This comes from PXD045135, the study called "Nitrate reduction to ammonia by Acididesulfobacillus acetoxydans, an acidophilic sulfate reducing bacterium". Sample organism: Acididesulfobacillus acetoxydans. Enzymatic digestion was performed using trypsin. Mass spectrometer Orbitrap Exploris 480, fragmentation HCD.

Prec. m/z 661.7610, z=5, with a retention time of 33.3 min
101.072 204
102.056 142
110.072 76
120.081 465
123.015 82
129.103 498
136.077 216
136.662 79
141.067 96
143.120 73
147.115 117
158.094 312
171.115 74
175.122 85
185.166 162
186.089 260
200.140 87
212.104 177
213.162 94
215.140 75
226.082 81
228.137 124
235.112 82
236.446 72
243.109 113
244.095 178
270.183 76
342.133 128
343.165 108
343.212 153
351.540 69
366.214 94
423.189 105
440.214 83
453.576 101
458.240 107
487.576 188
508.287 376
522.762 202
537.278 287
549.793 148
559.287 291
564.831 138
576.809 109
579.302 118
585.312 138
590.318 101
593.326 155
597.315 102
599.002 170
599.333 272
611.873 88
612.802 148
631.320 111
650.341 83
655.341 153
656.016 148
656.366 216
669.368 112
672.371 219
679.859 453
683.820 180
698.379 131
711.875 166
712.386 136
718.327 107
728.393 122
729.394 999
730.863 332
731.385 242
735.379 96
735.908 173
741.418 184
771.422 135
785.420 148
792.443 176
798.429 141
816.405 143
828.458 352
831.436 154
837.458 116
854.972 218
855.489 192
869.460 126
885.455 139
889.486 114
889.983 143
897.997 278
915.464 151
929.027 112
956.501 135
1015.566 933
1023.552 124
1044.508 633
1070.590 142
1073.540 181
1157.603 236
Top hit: NATVDKLLNEAVQNPNLDQVIPTYHKIEK
Certainty: 0.90
Molecular formula: C146H238N40O47 | Calculated mass: 3303.7463 Da | Bonds covered: 10 of 28 | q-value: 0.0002 | Protein match: Periplasmic oligopeptide-binding protein (DEACI_1014, A0A8S0WWL1) | Position in protein: 488-516 | Protein's organism: Acididesulfobacillus acetoxydans | Observed mass: 3303.769 Da
Fragment annotation: y1 147.115, y8 1015.566, y8(2+) 508.287, y9(2+) 564.831, y12(2+) 735.908, y13(2+) 792.443, y15(2+) 897.997, y15(3+) 599.002, b2 186.089, b8 855.489, b10(2+) 549.793, b11(2+) 585.312, y1-18 129.103, y15-17(2+) 889.486, b11-17(2+) 576.809, a2 158.094, NLD internal 343.165, PNLD internal 440.214, imm(Q) 101.072, imm(E) 102.056, imm(H) 110.072, imm(Y) 136.077, y15(3+)+i 599.333, y15-17(2+)+i 889.983